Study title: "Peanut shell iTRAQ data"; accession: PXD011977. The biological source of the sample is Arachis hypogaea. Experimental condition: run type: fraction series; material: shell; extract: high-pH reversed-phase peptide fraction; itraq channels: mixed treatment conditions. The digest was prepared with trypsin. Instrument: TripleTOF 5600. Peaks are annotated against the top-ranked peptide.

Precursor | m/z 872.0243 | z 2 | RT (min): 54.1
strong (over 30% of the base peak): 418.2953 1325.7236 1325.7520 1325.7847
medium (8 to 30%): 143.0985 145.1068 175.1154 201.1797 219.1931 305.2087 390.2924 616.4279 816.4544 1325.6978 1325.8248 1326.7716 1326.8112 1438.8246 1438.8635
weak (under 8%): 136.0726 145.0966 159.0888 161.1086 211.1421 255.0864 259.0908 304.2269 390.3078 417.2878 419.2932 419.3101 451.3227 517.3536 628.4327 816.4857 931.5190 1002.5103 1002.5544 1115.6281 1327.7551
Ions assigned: {"816.4544": "y7", "1002.5103": "y9 +AD", "1325.7520": "y12 +PIL", "418.2953": "b1 +[iTRAQ8plex]-L", "628.4327": "b3 +PI"}
Putative peptide: [iTRAQ8plex]-LPILADLQLSAER (strong)
Modified residues: an iTRAQ 8-plex tag on the N-terminus | Bond coverage: 4 of 12 | Precursor neutral mass: 1742.034 Da